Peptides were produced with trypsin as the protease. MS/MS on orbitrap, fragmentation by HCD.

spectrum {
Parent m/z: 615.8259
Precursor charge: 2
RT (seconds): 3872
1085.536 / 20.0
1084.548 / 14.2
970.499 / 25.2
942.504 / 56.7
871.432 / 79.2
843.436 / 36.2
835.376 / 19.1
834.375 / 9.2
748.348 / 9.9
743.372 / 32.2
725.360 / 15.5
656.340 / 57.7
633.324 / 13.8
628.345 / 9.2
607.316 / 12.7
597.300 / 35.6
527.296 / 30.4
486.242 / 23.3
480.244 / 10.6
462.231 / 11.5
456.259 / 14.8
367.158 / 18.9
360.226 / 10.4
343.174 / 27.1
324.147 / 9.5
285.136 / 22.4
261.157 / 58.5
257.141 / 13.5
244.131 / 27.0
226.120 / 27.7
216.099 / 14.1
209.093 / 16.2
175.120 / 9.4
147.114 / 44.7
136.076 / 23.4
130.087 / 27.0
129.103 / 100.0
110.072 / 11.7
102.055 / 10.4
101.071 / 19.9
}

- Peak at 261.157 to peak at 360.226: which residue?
  That is a gap of 99.069, so it matches valine (V) (residue mass 99.068).

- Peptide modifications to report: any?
  The answer is no.

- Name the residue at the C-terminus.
  K = lysine.

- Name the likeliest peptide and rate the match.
  - RADIAESQVNK (high, 99%)

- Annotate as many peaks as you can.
  y1 (147.114); y2 (261.157); y3 (360.226); b3 (343.174); b4 (456.259); b5 (527.296); b6 (656.340); b7 (743.372); b8 (871.432); b9 (970.499); b10 (1084.548); y1-H2O (129.103); y1-NH3 (130.087); y2-NH3 (244.131); b7-H2O (725.360); a6 (628.345); a8 (843.436); a9 (942.504); p-NH3++ (607.316); int. SQ (216.099); Imm-Q (101.071); Imm-E (102.055)